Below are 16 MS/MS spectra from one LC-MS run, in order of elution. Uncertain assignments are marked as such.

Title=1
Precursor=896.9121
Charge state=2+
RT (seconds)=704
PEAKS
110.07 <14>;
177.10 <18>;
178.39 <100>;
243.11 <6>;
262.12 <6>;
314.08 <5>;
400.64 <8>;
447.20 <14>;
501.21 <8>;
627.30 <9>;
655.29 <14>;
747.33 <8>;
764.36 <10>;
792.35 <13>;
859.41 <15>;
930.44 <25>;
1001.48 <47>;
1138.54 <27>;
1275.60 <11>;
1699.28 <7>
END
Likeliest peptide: [+57.0215]-FGQGAHHAAGQAGNEAGR
Confidence: low
Peak assignments: y9 859.41, y10 930.44, y11 1001.48, y12 1138.54, y13 1275.60, b2 262.12, b4 447.20, b6 655.29, b7 792.35, b5-NH3 501.21, a1 177.10, a6 627.30, a7 764.36, internal GQG 243.11, Imm-H 110.07

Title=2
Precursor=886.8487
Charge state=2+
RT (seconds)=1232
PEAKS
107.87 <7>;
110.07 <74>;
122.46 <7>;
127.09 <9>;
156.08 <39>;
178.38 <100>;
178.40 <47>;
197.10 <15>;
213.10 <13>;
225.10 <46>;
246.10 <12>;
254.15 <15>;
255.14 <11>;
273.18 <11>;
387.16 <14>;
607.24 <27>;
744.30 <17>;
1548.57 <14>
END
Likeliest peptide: HSSWSEGEEHGYSSGH
Confidence: high
Calculated mass: 1771.6823 Da
Cleavages seen: 6 of 15
Termini: one end was not made by the enzyme
Peak assignments: y1 156.08, y2 213.10, y4 387.16, y6 607.24, y7 744.30, y14 1548.57, b2 225.10, a2 197.10, Imm-H 110.07

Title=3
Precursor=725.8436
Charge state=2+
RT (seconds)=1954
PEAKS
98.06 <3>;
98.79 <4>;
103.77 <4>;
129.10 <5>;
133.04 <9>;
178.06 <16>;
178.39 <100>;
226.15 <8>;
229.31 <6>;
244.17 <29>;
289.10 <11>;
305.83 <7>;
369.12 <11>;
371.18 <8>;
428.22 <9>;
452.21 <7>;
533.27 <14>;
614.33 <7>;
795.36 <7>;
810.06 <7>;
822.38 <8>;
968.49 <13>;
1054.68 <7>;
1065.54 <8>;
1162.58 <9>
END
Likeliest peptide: C[+57.0215]QPPPQEPC[+57.0215]IPK
Confidence: high
Calculated mass: 1449.6745 Da
Cleavages seen: 5 of 11
Termini: one end was not made by the enzyme
Peak assignments: y2 244.17, y5 614.33, y8 968.49, y9 1065.54, y9 2+ 533.27, b2 289.10, y1-H2O 129.10, y2-H2O 226.15, b3-NH3 369.12, a1 133.04, internal PC[+57.0215]I 371.18, internal PPQE 452.21

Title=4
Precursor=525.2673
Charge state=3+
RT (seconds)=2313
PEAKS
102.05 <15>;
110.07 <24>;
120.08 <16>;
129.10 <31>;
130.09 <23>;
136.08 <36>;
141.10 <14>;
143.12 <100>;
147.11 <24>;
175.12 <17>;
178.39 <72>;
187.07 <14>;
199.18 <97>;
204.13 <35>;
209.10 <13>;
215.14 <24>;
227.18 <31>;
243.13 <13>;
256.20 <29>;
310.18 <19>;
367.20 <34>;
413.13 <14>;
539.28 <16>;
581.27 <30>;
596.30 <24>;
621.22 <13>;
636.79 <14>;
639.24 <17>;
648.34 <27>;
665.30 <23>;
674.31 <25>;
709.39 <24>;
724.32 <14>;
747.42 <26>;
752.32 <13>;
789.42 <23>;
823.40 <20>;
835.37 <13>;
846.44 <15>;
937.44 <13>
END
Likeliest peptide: LLE[+57.0215]GEDAHLTQYK
Confidence: very low
Runners-up: LLEGEDAH[+57.0215]LTQYK (very low); LLEGE[+57.0215]DAHLTQYK (very low); LLEGED[+57.0215]AHLTQYK (very low)
Peak assignments (top candidate): y1 147.11, y2 310.18, y4 539.28, y6 789.42, y11 2+ 674.31, b2 227.18, y1-H2O 129.10, y1-NH3 130.09, y11-H2O 2+ 665.30, a2 199.18, Imm-E 102.05, Imm-H 110.07, Imm-Y 136.08

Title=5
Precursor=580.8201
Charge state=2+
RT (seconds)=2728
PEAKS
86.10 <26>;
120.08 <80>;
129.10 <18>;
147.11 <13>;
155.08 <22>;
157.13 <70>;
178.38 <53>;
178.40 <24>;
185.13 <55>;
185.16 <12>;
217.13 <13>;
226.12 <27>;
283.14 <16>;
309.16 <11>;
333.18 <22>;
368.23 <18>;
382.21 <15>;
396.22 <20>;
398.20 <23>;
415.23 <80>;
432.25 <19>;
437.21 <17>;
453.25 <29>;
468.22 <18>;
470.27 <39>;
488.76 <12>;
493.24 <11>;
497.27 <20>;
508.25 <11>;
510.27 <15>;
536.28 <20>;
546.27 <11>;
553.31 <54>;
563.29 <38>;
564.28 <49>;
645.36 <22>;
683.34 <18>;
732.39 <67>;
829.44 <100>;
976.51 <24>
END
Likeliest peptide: AIFPSGGVVADK
Confidence: very high
Calculated mass: 1159.6237 Da
Cleavages seen: 7 of 11
Termini: one end was not made by the enzyme
Peak assignments: y1 147.11, y3 333.18, y4 432.25, y7 645.36, y8 732.39, y9 829.44, y9 2+ 415.23, y10 976.51, y10 2+ 488.76, b2 185.13, y1-H2O 129.10, a2 157.13, internal PSGGV 398.20, internal PSGGVV 497.27, Imm-L/I 86.10, Imm-F 120.08

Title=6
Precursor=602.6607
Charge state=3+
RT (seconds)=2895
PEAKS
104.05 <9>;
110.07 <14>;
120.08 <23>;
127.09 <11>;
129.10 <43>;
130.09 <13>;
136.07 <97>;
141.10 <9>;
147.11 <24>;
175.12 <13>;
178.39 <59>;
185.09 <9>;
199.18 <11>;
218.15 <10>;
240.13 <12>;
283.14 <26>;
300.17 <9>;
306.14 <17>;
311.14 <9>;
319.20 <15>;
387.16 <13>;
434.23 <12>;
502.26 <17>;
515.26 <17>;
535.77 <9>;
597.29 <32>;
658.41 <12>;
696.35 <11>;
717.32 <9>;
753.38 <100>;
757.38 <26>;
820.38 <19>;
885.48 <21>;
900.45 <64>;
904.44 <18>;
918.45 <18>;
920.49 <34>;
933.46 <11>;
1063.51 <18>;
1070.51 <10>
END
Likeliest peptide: RDDKIEKPSLLTMMK as its M+1 isotope
Confidence: high
Calculated mass: 1803.9587 Da
Cleavages seen: 5 of 14
Peak assignments: y1 147.11, y8 920.49, b3 387.16, b4 515.26, b6 757.38, b7 885.48, y1-H2O 129.10, y1-NH3 130.09, Imm-M 104.05

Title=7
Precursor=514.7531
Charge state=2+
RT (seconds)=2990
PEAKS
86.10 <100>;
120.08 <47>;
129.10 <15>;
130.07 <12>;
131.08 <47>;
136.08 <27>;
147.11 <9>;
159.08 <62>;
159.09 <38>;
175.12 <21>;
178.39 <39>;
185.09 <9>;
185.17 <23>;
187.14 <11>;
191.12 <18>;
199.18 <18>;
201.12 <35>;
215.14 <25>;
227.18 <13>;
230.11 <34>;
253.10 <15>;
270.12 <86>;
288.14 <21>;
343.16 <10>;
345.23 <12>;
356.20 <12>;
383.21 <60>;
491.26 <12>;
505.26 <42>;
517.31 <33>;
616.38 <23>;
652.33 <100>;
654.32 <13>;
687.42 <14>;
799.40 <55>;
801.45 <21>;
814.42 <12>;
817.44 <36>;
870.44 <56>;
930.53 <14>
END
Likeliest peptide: SAAFFC[+57.0215]VAR
Confidence: very high
Calculated mass: 1027.4909 Da
Cleavages seen: 6 of 8
Termini: one end was not made by the enzyme
Peak assignments: y1 175.12, y3 345.23, y4 505.26, y5 652.33, y6 799.40, y7 870.44, b2 159.08, b3 230.11, a2 131.08, Imm-F 120.08

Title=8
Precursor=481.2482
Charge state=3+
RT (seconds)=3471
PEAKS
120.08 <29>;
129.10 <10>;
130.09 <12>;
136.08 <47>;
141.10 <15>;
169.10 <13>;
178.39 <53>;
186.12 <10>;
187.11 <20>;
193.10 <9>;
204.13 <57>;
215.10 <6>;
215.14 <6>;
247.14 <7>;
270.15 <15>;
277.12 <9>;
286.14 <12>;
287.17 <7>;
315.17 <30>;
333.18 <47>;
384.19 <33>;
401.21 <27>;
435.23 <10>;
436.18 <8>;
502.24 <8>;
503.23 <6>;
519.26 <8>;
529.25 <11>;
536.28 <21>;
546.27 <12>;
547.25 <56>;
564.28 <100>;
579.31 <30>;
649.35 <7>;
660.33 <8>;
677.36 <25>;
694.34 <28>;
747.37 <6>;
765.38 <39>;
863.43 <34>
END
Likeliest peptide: KGTNYLADVFEK[+57.0215]
Confidence: moderate
Runners-up: KGTNYLADVFE[+57.0215]K (very low)
Peak assignments (top candidate): y1 204.13, y2 333.18, y4 579.31, y5 694.34, y6 765.38, b2 186.12, b3 287.17, b4 401.21, b5 564.28, b6 677.36, b8 863.43, y1-NH3 187.11, y2-H2O 315.17, y6-H2O 747.37, b2-NH3 169.10, b3-NH3 270.15, b4-NH3 384.19, b5-H2O 546.27, b5-NH3 547.25, b6-NH3 660.33, a5 536.28, internal DV 215.10, internal VF 247.14, internal FE 277.12, internal ADV 286.14, internal GTNY 436.18, Imm-F 120.08, Imm-Y 136.08

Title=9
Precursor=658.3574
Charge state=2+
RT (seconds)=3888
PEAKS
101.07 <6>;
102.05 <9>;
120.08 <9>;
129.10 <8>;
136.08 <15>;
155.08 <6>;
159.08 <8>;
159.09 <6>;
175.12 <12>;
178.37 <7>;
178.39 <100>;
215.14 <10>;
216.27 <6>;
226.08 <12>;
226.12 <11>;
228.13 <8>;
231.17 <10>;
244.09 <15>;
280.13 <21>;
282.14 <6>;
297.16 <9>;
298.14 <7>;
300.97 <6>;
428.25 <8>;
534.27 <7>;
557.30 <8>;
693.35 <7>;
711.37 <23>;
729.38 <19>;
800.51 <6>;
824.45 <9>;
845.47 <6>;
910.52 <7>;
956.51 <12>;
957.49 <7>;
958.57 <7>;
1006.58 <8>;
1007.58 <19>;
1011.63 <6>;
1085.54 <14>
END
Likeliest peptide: [+57.0215]-EKLEATINELV
Confidence: moderate
Peak assignments: y2 231.17, b3 428.25, b4 557.30, b6 729.38, b8 956.51, b9 1085.54, b2-H2O 297.16, b2-NH3 298.14, b6-H2O 711.37, b7-H2O 824.45, b9-H2O 2+ 534.27, a1 159.08, Imm-E 102.05

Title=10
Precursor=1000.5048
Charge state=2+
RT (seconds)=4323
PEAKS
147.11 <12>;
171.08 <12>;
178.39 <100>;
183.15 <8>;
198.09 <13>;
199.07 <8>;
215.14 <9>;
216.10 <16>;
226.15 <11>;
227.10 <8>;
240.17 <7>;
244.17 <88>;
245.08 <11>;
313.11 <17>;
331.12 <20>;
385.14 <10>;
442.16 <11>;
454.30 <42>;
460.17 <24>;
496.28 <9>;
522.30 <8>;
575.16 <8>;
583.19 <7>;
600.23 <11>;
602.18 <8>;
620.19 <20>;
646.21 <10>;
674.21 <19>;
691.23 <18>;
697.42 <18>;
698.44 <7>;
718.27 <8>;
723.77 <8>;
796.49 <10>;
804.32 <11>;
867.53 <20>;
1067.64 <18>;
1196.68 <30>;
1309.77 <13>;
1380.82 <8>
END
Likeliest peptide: [+57.0215]-GTDEC[+57.0215]AIESIAVAATPIPK
Confidence: moderate
Peak assignments: y1 147.11, y2 244.17, y4 454.30, y7 697.42, y8 796.49, y9 867.53, y11 1067.64, y12 1196.68, y13 1309.77, y14 1380.82, b2 216.10, b3 331.12, b4 460.17, b5 620.19, b6 691.23, b7 804.32, y2-H2O 226.15, b2-H2O 198.09, b3-H2O 313.11, b4-H2O 442.16, b5-H2O 602.18, internal DE 245.08

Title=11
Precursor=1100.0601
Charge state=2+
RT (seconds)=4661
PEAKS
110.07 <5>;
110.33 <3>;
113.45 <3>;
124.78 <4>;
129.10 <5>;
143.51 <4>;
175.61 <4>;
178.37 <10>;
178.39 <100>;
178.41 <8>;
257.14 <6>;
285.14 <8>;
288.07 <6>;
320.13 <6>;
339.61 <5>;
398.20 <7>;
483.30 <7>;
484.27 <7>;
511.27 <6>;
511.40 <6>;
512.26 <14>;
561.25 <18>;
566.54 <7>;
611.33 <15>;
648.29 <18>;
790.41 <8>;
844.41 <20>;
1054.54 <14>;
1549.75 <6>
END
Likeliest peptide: VQFHVLSAFDPLPVSPSDDK as its M+1 isotope
Confidence: high
Calculated mass: 2197.1055 Da
Cleavages seen: 6 of 19
Peak assignments: y5 561.25, y6 648.29, y8 844.41, y10 1054.54, b4 512.26, b5 611.33, y1-H2O 129.10, a4 484.27, Imm-H 110.07

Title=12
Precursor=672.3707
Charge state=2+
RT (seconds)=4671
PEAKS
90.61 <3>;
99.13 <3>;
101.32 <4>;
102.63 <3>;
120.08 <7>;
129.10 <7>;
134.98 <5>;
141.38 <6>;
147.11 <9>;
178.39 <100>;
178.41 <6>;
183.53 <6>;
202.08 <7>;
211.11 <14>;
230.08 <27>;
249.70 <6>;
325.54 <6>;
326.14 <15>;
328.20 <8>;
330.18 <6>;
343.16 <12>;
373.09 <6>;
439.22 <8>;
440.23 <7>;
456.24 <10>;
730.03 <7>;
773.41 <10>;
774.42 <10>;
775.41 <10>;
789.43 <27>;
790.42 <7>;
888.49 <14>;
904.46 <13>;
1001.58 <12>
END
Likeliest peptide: [+57.0215]-DGLIVPIFQER
Confidence: very low
Runners-up: D[+57.0215]GLIVPIFQER (very low)
Peak assignments (top candidate): y6 789.43, y7 888.49, y8 1001.58, b2 230.08, b3 343.16, b4 456.24, a2 202.08, Imm-F 120.08

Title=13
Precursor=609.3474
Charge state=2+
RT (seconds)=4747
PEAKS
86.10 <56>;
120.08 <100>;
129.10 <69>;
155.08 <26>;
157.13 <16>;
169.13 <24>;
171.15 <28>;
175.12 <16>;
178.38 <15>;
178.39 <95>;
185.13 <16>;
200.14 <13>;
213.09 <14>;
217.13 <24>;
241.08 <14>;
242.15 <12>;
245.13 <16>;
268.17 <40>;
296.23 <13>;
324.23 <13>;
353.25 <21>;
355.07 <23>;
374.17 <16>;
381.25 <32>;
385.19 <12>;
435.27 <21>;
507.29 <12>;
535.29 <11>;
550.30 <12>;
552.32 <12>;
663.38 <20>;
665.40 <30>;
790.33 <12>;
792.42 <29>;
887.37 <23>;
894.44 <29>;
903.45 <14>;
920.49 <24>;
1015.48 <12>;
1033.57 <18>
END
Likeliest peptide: ALIQEIDFLR
Confidence: very high
Calculated mass: 1216.6816 Da
Cleavages seen: 7 of 9
Termini: one end was not made by the enzyme
Peak assignments: y1 175.12, y3 435.27, y4 550.30, y5 663.38, y6 792.42, y7 920.49, y8 1033.57, b2 185.13, y7-NH3 903.45, a2 157.13, Imm-L/I 86.10, Imm-F 120.08

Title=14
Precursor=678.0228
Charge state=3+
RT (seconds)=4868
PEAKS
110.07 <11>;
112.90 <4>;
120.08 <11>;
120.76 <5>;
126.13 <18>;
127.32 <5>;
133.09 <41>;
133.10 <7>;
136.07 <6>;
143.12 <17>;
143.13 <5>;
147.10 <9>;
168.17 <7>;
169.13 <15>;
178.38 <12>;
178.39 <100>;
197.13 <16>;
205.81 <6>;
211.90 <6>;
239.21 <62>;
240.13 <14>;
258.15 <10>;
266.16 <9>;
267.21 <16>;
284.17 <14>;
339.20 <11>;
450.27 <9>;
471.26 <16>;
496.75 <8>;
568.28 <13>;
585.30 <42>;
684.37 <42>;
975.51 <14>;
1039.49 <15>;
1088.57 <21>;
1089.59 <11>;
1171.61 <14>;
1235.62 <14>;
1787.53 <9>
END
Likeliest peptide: [+57.0215]-ISVNNVLPVFDNLM[+15.9949]QQK
Confidence: low
Peak assignments: y8 1039.49, y10 1235.62, b2 258.15, b4 471.26, b5 585.30, b6 684.37, y10-CH4SO 1171.61, b2-H2O 240.13, b3-H2O 339.20, b5-NH3 568.28, a1 143.12, Imm-F 120.08

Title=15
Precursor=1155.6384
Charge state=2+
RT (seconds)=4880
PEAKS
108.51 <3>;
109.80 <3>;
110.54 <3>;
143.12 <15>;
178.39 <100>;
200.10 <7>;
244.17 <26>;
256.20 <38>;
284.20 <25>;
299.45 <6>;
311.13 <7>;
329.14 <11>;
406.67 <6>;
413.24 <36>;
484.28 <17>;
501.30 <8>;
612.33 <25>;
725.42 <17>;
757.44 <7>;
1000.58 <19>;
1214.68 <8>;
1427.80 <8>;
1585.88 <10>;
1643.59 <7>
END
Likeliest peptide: [+57.0215]-LLEAQIASGGVVDPVNSVFLPK
Confidence: low
Peak assignments: y2 244.17, y9 1000.58, y11 1214.68, y14 1427.80, y16 1585.88, b2 284.20, b3 413.24, b4 484.28, b5 612.33, b6 725.42, a1 143.12, a2 256.20, internal AQ 200.10, internal EAQ-H2O 311.13, internal EAQ 329.14

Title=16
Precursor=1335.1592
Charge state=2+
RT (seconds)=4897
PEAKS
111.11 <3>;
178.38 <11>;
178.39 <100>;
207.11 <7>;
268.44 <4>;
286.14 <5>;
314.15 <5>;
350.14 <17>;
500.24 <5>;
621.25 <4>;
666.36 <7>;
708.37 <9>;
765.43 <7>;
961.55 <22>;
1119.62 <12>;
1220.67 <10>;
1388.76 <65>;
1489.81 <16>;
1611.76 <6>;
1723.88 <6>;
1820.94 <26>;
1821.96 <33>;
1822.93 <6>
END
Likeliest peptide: SFDVDGLDPSFTPATGTPVVGGLTYR
Confidence: high
Calculated mass: 2668.3021 Da
Cleavages seen: 10 of 25
Termini: one end was not made by the enzyme
Peak assignments: y6 666.36, y7 765.43, y9 961.55, y11 1119.62, y12 1220.67, y14 1388.76, y15 1489.81, y18 1820.94, b3 350.14, b6 621.25, a2 207.11, internal DGL 286.14, y18 M+1 1821.96

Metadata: The sample material stems from Homo sapiens. Sample conditions: material: facial skin (microdermabrasion sample). Protease used: trypsin. Instrument = Orbitrap Fusion Lumos; fragmentation = HCD.